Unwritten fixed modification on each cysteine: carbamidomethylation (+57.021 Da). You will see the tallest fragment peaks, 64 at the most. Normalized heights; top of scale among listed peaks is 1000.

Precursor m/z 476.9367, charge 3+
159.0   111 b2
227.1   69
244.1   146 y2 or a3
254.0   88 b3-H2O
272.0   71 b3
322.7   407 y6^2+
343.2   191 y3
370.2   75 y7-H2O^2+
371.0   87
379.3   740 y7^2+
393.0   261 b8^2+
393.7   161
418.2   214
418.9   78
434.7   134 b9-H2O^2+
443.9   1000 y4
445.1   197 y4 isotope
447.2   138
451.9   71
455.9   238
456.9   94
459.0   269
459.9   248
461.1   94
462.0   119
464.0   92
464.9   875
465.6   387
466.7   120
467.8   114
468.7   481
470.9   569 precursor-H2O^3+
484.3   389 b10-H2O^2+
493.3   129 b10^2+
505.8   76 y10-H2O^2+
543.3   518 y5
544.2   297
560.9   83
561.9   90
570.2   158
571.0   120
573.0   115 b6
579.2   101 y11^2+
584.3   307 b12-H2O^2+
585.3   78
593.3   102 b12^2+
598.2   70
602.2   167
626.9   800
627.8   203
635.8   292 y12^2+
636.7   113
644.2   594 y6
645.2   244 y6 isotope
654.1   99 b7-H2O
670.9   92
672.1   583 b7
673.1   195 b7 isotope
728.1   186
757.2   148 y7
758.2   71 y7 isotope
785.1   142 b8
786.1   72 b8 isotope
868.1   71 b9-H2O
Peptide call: ASLEN[Deamidated]GVLTVTVPK (95%)
Matched intensity: 56% | Cleavages seen: 9 of 13 | Precursor neutral mass: 1427.788 Da

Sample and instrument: Peptides were generated by digestion with trypsin. Acquired with CID fragmentation. Expect fragment mass errors of up to 0.5 m/z.